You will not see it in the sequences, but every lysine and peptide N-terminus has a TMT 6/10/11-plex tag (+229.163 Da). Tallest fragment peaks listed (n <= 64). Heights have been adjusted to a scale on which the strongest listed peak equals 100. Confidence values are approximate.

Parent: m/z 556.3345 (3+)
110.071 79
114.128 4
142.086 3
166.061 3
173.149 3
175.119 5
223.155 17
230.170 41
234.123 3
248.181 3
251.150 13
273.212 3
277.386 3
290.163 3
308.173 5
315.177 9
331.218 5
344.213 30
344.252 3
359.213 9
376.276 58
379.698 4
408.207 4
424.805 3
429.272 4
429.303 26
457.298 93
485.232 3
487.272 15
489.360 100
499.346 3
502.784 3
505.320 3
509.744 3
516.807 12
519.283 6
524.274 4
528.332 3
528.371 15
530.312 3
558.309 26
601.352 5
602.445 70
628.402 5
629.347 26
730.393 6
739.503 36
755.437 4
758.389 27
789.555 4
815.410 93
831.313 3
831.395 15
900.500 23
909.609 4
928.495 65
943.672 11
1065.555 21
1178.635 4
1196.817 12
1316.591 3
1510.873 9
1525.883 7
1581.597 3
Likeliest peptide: EQAAEGLHLIK
Est. probability: 99%
Molecular formula: C69[13C]8H129N17[15N]2O21
Monoisotopic mass: 1665.9820 Da
Precursor error: -0.2 ppm
Matched intensity: 69%
Bond coverage: 10 of 10
Measured neutral mass: 1665.982 Da
Ion assignments: 110.071: imm(H); 223.155: int LH-CO; 230.170: intact tag; 251.150: int LH; 308.173: int GLH; 331.218: a1; 359.213: b1; 376.276: y1; 487.272: b2; 489.360: y2; 524.274: b8-H2O++; 530.312: a3; 558.309: b3; 601.352: a4; 602.445: y3; 629.347: b4; 730.393: a5; 739.503: y4; 758.389: b5; 815.410: b6; 900.500: a7; 909.609: y6; 928.495: b7; 1065.555: b8; 1178.635: b9

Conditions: Origin (species): Canis lupus familiaris. Conditions of this sample: strain: MDCK-II. Digestion protease: trypsin. Acquired on Orbitrap Fusion Lumos.